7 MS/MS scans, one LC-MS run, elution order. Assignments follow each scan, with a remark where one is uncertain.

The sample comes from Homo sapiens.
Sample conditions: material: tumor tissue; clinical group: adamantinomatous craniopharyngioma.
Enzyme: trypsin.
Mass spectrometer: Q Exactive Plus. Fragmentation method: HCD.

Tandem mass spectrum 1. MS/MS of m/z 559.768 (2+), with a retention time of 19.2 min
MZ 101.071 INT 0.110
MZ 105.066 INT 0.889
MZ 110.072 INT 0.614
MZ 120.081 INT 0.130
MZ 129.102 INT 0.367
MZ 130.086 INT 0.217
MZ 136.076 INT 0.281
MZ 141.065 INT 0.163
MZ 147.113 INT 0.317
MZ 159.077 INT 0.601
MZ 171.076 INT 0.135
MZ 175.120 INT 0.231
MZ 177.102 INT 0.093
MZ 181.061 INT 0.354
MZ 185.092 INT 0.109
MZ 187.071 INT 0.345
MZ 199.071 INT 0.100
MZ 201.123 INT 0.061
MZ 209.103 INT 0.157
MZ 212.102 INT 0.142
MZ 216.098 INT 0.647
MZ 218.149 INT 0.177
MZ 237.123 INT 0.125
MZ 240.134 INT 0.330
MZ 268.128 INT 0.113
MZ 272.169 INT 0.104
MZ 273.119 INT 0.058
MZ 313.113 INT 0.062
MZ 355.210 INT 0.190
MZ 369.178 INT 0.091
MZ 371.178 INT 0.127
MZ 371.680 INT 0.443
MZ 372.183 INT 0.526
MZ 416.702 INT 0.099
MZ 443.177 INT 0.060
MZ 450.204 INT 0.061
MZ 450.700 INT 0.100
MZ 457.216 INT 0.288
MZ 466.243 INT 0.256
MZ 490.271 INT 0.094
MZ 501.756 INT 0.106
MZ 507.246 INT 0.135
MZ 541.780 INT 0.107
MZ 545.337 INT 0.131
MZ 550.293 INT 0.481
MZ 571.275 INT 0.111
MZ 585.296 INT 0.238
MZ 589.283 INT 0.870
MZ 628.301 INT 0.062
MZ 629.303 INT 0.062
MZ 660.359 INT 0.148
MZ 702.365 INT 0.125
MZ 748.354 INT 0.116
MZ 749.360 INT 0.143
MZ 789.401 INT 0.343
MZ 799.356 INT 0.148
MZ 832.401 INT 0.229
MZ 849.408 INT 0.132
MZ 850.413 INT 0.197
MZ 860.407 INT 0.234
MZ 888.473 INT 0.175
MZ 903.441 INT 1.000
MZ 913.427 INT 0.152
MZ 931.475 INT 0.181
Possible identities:
  SQGGSLPSEEK 99%
Elemental formula: C45H75N13O20
Labelled peaks: immonium Q 101.071, y1-H2O 129.102, y1-NH3 130.086, y1 147.113, b2-NH3 199.071, b2 216.098, b3 273.119, b4-NH3 313.113, int. PSEE 443.177, y10-H2O(2+) 507.246, y5-H2O 571.275, y5 589.283, y6 702.365, y7 789.401, y9 903.441

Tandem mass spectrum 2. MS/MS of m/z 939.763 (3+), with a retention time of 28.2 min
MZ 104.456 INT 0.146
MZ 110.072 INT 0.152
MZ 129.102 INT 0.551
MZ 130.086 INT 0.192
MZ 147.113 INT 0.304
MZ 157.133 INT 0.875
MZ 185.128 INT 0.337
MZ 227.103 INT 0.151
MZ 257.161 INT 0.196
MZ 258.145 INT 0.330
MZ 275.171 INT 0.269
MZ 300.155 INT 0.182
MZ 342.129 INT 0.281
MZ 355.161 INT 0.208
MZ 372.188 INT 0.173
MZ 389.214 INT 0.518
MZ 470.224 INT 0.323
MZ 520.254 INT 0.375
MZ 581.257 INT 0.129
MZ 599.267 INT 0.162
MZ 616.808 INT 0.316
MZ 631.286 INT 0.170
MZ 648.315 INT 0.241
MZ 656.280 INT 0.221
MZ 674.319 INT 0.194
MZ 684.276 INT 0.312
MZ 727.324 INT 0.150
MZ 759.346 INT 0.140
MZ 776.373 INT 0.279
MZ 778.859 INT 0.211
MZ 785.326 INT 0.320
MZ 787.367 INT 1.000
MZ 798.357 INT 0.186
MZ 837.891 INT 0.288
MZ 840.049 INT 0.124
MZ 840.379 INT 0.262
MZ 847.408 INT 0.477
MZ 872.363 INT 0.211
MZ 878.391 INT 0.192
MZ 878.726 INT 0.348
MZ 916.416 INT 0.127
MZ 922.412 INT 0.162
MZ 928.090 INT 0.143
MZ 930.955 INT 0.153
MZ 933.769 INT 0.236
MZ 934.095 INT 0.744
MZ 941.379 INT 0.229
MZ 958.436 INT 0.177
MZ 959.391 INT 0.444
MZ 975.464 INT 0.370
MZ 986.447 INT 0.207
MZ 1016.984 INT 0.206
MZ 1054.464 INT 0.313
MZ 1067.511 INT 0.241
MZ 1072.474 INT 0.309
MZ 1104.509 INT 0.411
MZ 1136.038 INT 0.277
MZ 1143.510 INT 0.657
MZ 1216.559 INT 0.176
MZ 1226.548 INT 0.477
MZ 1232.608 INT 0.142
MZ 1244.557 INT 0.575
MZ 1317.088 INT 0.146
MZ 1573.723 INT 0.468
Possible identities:
  AIN[Deamidated]SC[Carbamidomethyl]HTSSLATPEDKEQAQQMNQK 99%
Elemental formula: C113H185N35O45S2
Labelled peaks: immonium H 110.072, y1-H2O 129.102, y1-NH3 130.086, y1 147.113, a2 157.133, b2 185.128, int. PE 227.103, y2-H2O 257.161, y2-NH3 258.145, y2 275.171, b3 300.155, int. PED 342.129, y3-NH3 372.188, y3 389.214, int. PEDK 470.224, y4 520.254, int. PEDKE 599.267, y10(2+) 616.808, y5-NH3 631.286, y5 648.315, a6 656.280, y11(2+) 674.319, b6 684.276, int. PEDKEQ 727.324, y6-NH3 759.346, y6 776.373, y13-NH3(2+) 778.859, b7 785.326, y13(2+) 787.367, y14(2+) 837.891, y22(3+) 840.049, y22(3+) isotope 840.379, y7 847.408, b8 872.363, y23(3+) 878.391, y23(3+) isotope 878.726, parent-NH3(3+) 934.095, b9-H2O 941.379, y8-NH3 958.436, b9 959.391, y8 975.464, y18(2+) 1016.984, b10-H2O 1054.464, y19(2+) 1067.511, b10 1072.474, y9 1104.509, y20(2+) 1136.038, b11 1143.510, a12 1216.559, b12-H2O 1226.548, y10 1232.608, b12 1244.557, y23(2+) 1317.088, y13 1573.723

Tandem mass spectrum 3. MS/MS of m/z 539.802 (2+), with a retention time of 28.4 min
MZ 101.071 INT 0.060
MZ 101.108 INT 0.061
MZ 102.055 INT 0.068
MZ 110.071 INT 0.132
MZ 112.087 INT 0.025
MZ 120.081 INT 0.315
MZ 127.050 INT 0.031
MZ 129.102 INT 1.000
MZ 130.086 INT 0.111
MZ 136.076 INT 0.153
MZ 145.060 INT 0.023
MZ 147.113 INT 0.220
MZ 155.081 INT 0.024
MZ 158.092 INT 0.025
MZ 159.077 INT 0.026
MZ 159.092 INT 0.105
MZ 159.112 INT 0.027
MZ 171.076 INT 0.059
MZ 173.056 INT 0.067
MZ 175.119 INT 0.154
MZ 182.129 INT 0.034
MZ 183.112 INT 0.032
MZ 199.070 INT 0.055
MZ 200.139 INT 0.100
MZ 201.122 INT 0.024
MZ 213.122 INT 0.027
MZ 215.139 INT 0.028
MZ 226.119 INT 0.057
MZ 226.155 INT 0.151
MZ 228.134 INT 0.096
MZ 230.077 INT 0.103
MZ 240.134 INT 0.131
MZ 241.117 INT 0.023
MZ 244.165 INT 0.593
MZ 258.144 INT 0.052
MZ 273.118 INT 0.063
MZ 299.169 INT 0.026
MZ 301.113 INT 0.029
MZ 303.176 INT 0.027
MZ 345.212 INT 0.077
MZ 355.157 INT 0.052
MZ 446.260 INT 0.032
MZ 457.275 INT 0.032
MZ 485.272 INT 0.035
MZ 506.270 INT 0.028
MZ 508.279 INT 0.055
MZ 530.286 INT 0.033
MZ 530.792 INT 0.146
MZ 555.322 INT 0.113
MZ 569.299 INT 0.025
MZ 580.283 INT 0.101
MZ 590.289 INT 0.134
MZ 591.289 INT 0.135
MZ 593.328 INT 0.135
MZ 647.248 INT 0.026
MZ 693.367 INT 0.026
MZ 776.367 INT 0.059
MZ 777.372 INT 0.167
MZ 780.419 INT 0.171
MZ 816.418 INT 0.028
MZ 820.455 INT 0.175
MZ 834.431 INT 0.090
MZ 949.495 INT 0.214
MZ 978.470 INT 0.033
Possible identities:
  KENIFTTPK isolated at M+1 99%
Elemental formula: C49H80N12O15
Labelled peaks: a1 101.108, immonium E 102.055, immonium F 120.081, y1-H2O 129.102, y1-NH3 130.086, y1 147.113, y2-H2O 226.155, b2-H2O 240.134, b2-NH3 241.117, y2 244.165, b2 258.144, y3 345.212, b3-NH3 355.157, y4 446.260, a4 457.275, b4 485.272, parent-NH3(2+) 530.792, y5 593.328, b7-H2O 816.418, y7 820.455, b7 834.431, y8 949.495

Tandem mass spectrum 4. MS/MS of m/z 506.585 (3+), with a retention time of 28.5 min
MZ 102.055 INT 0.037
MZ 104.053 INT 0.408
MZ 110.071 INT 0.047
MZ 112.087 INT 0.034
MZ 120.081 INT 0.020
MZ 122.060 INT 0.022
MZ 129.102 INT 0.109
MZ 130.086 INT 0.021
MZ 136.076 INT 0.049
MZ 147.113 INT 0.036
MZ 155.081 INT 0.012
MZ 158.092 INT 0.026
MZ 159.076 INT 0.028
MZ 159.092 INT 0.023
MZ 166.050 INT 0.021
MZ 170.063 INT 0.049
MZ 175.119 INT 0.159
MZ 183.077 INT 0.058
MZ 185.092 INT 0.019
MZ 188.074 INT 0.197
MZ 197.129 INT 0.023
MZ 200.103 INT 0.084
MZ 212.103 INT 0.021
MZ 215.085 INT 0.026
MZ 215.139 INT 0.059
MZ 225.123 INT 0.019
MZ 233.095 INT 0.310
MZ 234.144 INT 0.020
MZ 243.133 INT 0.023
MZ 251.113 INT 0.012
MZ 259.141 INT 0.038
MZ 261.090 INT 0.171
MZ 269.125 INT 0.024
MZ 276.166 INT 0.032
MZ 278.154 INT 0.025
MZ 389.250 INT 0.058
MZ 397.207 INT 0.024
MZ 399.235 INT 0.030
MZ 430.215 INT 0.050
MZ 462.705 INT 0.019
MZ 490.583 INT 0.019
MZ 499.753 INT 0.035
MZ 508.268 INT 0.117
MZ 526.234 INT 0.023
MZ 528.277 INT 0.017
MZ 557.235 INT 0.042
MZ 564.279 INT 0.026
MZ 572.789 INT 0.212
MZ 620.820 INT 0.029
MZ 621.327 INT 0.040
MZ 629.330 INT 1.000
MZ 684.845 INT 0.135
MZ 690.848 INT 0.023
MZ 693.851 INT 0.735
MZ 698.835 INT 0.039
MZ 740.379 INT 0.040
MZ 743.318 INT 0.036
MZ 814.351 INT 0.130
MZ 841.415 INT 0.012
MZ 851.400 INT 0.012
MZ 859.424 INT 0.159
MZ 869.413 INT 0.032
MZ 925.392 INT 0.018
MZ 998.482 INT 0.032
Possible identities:
  MELERP[Oxidation]GGNEITR 70%
  other 30%
Labelled peaks: immonium E 102.055, immonium M 104.053, immonium R-NH3 112.087, y1-NH3 158.092, y1 175.119, int. IT-H2O 197.129, int. IT 215.139, int. EL-H2O 225.123, a2 233.095, int. EL 243.133, y2-NH3 259.141, b2 261.090, y2 276.166, y3 389.250, int. LER 399.235, y8(2+) 430.215, y9-NH3(2+) 499.753, y9(2+) 508.268, int. ELER 528.277, y10-NH3(2+) 564.279, y10(2+) 572.789, y11-NH3(2+) 620.820, y11-NH3(2+) isotope 621.327, y11(2+) 629.330, y12-H2O(2+) 684.845, y12(2+) 693.851, y8-H2O 841.415, y8 859.424

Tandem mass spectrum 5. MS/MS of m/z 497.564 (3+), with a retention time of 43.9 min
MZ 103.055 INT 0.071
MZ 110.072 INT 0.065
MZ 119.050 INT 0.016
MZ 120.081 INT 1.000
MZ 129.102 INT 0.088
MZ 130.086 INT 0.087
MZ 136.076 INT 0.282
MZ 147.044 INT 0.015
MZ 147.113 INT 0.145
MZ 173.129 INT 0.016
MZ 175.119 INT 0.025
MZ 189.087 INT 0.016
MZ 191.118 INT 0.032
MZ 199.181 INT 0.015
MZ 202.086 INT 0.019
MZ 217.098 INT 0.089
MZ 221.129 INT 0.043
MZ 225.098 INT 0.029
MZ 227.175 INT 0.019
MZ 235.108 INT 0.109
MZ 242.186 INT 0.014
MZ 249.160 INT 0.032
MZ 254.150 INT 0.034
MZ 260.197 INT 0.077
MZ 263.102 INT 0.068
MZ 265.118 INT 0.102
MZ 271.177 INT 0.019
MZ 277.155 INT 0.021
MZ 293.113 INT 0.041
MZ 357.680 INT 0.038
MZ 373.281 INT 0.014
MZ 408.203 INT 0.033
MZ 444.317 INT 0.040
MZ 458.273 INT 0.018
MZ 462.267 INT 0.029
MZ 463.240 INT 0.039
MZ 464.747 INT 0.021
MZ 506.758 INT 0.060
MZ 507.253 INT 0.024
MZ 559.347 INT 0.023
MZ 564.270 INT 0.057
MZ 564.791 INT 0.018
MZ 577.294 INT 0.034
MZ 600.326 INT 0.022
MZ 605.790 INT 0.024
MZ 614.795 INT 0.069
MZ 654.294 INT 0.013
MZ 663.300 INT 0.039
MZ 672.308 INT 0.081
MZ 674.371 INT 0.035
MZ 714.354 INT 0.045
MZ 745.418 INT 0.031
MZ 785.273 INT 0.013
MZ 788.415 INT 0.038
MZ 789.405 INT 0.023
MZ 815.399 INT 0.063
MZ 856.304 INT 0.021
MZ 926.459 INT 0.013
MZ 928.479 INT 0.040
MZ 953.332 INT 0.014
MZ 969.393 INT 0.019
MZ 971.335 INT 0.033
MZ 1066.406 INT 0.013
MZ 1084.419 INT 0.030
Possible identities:
  FDTN[Deamidated]SHNDDALLK 85%
  FDTNSHN[Deamidated]DDALLK 10%
Elemental formula: C63H95N17O25
Labelled peaks for the first candidate: immonium H 110.072, immonium F 120.081, y1-H2O 129.102, y1-NH3 130.086, y1 147.113, int. LL-CO 199.181, int. SH 225.098, int. LL 227.175, a2 235.108, y2-H2O 242.186, y2 260.197, b2 263.102, y3 373.281, y4 444.317, y8(2+) 463.240, y9(2+) 506.758, y5 559.347, y10(2+) 564.270, y11-H2O(2+) 605.790, y11(2+) 614.795, y12-H2O(2+) 663.300, y12(2+) 672.308, y6 674.371, y7 788.415

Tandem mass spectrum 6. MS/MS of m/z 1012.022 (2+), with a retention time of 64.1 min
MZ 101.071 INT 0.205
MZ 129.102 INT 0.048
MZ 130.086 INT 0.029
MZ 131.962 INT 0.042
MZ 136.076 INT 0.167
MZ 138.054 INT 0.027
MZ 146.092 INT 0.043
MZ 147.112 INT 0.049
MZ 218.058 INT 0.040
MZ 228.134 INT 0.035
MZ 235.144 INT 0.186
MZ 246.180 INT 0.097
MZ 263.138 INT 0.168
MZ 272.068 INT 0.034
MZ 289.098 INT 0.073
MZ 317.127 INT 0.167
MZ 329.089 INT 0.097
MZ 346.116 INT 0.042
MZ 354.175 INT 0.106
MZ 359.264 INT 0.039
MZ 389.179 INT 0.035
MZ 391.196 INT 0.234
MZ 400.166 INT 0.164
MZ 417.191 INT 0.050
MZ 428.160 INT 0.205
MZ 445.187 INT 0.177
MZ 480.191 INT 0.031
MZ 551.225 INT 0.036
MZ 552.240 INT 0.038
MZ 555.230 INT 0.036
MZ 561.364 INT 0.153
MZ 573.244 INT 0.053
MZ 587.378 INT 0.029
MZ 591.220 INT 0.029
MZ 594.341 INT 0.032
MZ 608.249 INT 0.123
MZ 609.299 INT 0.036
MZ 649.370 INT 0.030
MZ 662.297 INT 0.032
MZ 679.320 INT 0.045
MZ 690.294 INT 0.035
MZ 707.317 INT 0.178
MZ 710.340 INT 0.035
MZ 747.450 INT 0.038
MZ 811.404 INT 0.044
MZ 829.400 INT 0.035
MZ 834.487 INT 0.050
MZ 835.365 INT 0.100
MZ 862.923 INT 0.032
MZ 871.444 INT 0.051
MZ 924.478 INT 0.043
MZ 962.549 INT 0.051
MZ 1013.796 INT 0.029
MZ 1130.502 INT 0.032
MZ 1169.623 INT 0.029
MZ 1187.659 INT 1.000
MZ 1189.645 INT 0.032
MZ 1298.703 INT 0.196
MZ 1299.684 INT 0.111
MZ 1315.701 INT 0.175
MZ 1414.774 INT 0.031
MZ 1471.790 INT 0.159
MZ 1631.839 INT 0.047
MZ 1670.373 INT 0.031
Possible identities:
  YVQC[Carbamidomethyl]GVQPQQSSVTTIVK isolated at M+1 99%
Elemental formula: C87H144N24O29S
Labelled peaks: immonium Q 101.071, y1-H2O 129.102, y1-NH3 130.086, immonium Y 136.076, y1 147.112, int. C[Carbamidomethyl]G 218.058, int. VQ 228.134, a2 235.144, y2 246.180, b2 263.138, int. QC[Carbamidomethyl] 289.098, int. C[Carbamidomethyl]GV 317.127, int. QC[Carbamidomethyl]G 346.116, int. QPQ 354.175, y3 359.264, b3 391.196, int. VQC[Carbamidomethyl]G 445.187, b4 551.225, y5 561.364, b5-NH3 591.220, y11(2+) 594.341, b5 608.249, a6 679.320, b6-NH3 690.294, b6 707.317, y7 747.450, y8 834.487, b7 835.365, y16-H2O(2+) 871.444, y9 962.549, y11 1187.659, y12-NH3 1298.703, y13 1414.774, y14 1471.790, y15 1631.839

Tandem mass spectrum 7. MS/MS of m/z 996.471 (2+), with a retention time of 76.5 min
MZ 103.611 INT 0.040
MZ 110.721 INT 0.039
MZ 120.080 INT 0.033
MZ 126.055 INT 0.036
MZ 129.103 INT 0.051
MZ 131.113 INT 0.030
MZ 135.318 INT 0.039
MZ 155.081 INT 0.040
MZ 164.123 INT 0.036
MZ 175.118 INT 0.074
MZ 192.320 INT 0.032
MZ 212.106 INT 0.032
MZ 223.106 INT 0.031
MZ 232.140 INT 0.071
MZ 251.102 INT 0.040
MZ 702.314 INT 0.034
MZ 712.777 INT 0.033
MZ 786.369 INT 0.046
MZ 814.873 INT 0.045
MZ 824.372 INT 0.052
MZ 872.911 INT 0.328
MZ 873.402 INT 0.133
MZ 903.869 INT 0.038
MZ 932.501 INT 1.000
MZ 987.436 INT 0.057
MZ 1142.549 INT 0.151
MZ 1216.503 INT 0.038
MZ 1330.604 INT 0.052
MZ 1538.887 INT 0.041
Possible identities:
  SYLGPGSTSPLETSGNPN[Deamidated]GR 85%
  other 15%
Elemental formula: C83H130N24O33
Labelled peaks: y1 175.118, a2 223.106, y2 232.140, b2 251.102, y7 702.314, y16(2+) 786.369, y17(2+) 814.873, y11 1142.549, y13 1330.604